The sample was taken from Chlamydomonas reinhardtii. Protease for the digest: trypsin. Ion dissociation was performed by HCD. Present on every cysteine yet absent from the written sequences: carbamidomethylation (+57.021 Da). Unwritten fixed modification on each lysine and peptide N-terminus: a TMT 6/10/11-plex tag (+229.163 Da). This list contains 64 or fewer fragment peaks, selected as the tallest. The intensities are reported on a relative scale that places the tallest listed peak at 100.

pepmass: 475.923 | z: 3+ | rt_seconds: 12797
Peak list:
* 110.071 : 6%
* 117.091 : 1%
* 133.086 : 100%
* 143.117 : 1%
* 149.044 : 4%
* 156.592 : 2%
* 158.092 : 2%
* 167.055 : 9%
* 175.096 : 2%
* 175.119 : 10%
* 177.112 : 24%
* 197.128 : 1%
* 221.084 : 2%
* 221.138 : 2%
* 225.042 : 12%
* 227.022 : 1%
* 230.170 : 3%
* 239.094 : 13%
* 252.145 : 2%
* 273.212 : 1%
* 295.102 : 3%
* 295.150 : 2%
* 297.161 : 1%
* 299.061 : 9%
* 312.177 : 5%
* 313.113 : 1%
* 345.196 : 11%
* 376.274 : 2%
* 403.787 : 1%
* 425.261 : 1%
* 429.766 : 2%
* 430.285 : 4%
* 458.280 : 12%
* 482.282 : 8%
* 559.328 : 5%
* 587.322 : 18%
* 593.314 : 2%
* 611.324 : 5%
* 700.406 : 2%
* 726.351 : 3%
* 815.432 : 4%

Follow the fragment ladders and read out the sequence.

Charge 3+ and m/z 475.923 put the neutral mass of the precursor at 1424.747 Da.

Series: y; read from: C-terminus; start: water plus a proton (19.018):
y1 175.119: +156.101 = R
y2 312.177: +137.058 = H
y3 425.261: +113.084 = L/I
y4 482.282: +57.021 = G
y5 611.324: +129.042 = E
y6 726.351: +115.027 = D
The last y ion falls 699.40 short of MH+, which corresponds to unidentified residues

b ladder, starting at 1.007 for a proton, read from the N-terminus:
b1 345.196: +344.189 = D with the terminal +229.16
b2 458.280: +113.084 = L/I
b3 587.322: +129.042 = E
b4 700.406: +113.084 = L/I
b5 815.432: +115.026 = D

DLELDEGIHR matches; calculated mass 1424.746 Da. Note that the steps do not separate L from I.

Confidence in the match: confident, 99%
Fragment annotation:
ion	m/z
imm. H	110.071
y2²⁺	156.592
y1-NH3	158.092
y1	175.119
cleaved tag	230.170
y2-NH3	295.150
y5-H2O²⁺	297.161
y2	312.177
b1	345.196
y3	425.261
a2	430.285
b2	458.280
y4	482.282
a3	559.328
b3	587.322
y5-H2O	593.314
y5	611.324
b4	700.406
y6	726.351
b5	815.432